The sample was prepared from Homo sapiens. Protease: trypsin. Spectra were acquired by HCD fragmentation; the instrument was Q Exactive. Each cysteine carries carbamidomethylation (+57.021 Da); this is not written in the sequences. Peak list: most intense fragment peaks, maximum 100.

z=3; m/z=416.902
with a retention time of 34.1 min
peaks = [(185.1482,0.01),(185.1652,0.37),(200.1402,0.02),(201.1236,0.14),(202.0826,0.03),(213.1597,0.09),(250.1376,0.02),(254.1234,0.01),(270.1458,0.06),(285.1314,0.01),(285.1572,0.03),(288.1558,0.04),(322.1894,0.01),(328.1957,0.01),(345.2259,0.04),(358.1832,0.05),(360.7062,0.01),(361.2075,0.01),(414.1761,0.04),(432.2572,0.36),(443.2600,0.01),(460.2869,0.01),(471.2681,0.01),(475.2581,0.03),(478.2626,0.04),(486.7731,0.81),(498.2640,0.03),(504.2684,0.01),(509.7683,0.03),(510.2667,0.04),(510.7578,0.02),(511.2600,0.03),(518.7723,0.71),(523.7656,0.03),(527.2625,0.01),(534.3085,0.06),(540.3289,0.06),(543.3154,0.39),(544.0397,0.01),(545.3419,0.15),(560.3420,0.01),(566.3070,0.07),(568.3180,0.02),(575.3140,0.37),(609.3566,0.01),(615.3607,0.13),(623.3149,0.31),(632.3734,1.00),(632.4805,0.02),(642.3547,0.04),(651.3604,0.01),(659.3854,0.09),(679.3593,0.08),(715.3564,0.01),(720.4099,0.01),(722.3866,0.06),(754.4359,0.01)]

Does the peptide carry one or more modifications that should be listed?
Yes. To be listed: oxidation on M8.

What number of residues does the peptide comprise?
It has 10 residues.

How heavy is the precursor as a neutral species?
The neutral mass is 1247.684 Da, from (m/z − 1.00728) × 3.

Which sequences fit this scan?
VLSNRPIM[+15.9949]FR [very strong]

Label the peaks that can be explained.
185.1652 a2, 213.1597 b2, 322.1894 y2, 358.1832 internal SNR, 443.2600 y7-CH4SO 2+, 471.2681 internal LSNR, 475.2581 y7 2+, 486.7731 y8-CH4SO 2+, 509.7683 y8-H2O 2+, 510.2667 y8-H2O 2+ iso1, 518.7723 y8 2+, 543.3154 y9-CH4SO 2+, 566.3070 y9-H2O 2+, 575.3140 y9 2+, 615.3607 y5-CH4SO, 679.3593 y5

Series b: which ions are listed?
b2.